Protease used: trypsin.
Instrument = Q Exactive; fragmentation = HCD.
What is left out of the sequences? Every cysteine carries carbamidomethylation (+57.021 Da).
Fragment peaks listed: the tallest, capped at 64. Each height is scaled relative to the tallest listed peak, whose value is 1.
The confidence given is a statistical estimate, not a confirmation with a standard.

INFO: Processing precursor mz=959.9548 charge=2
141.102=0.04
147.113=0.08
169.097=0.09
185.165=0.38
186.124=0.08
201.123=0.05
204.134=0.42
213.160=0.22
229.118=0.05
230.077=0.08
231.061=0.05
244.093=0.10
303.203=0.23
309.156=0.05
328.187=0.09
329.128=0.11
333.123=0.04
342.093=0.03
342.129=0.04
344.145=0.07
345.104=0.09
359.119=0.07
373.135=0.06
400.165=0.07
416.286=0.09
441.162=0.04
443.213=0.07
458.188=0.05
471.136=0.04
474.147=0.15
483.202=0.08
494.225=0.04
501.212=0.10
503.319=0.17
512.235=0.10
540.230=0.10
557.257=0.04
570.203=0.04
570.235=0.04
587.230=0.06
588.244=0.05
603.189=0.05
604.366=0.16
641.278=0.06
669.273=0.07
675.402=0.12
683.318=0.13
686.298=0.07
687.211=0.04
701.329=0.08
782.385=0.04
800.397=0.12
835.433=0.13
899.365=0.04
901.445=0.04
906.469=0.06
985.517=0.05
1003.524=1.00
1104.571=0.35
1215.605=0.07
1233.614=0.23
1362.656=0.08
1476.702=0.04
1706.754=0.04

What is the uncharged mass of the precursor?
Computed: 1917.895 Da. Method: (m/z − 1.00728) × 2.

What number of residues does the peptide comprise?
It has 18 residues.

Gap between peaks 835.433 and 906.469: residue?
The separation is 71.036, consistent with alanine (A) at residue mass 71.037.

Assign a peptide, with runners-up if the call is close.
VLDDNEETPACATSLVGK
How sure: 99%

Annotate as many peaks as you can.
141.10 [int. PA-CO], 147.11 [y1+], 169.10 [int. PA], 185.17 [a2+], 186.12 [y2-H2O+], 201.12 [int. SL], 204.13 [y2+], 213.16 [b2+], 229.12 [int. LD], 230.08 [int. DN], 231.06 [int. DD], 244.09 [int. NE], 303.20 [y3+], 328.19 [b3+], 329.13 [int. PAC], 333.12 [int. CAT], 344.15 [int. LDD], 345.10 [int. DDN], 359.12 [int. DNE], 373.14 [int. NEE], 400.17 [int. PACA], 416.29 [y4+], 443.21 [b4+], 458.19 [int. LDDN], 474.15 [int. DDNE], 501.21 [int. PACAT], 503.32 [y5+], 540.23 [b5-NH3+], 557.26 [b5+], 588.24 [int. PACATS], 604.37 [y6+], 669.27 [b6-NH3+], 675.40 [y7+], 686.30 [b6+], 835.43 [y8+], 899.37 [b8-NH3+], 906.47 [y9+], 985.52 [y10-H2O+], 1003.52 [y10+], 1104.57 [y11+], 1215.61 [y12-H2O+], 1233.61 [y12+], 1362.66 [y13+], 1476.70 [y14+], 1706.75 [y16+]